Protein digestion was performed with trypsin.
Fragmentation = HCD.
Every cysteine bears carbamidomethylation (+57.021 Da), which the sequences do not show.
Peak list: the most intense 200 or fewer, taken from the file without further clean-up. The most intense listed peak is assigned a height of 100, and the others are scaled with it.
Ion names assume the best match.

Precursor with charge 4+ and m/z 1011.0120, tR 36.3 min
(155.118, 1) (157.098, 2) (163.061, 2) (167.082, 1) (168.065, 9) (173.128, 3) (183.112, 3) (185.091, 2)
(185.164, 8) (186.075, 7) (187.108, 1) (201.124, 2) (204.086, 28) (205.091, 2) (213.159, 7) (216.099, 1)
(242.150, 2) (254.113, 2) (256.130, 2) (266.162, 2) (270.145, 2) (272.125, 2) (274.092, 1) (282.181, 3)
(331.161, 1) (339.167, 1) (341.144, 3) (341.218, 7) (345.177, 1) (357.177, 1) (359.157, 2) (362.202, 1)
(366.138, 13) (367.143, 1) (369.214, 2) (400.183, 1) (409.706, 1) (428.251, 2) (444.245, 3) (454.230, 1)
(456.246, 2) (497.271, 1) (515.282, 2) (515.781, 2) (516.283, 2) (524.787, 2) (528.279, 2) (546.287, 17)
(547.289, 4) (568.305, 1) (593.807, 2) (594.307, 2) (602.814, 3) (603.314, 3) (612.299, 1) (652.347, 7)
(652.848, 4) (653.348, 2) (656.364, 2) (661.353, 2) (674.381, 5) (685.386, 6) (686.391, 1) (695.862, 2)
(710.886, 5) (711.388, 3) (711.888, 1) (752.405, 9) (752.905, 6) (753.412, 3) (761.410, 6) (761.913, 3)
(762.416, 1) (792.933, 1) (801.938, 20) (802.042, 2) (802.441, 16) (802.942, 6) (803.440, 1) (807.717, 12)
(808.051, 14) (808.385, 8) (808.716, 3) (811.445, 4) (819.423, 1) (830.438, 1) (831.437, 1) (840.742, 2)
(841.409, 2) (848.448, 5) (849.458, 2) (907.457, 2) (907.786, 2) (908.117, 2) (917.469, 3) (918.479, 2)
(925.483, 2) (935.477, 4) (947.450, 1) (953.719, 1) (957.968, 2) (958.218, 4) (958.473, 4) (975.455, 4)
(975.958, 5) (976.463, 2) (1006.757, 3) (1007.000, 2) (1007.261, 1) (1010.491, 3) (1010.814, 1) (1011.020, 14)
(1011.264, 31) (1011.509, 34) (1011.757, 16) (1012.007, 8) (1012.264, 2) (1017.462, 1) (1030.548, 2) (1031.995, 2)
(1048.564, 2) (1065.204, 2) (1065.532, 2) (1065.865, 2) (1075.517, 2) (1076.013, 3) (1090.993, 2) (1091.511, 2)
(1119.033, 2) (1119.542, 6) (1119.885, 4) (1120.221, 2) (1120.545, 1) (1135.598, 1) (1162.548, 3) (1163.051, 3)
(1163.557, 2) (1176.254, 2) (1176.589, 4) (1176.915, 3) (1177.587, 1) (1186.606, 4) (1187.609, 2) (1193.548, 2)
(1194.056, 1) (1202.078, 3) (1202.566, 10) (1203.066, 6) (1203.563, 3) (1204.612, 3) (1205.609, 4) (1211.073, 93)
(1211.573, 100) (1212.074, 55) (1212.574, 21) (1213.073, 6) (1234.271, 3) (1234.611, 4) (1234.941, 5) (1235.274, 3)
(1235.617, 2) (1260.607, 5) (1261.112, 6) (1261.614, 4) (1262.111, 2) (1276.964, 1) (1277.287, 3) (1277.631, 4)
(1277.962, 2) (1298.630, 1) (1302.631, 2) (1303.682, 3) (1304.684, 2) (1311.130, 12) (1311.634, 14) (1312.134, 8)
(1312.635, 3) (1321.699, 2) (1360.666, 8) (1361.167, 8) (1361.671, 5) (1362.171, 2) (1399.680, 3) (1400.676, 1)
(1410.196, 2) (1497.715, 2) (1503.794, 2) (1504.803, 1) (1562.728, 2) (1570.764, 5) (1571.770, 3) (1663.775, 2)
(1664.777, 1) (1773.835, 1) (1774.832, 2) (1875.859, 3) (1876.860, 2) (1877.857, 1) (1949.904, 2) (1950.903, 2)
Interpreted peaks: -
Proposed peptide: none found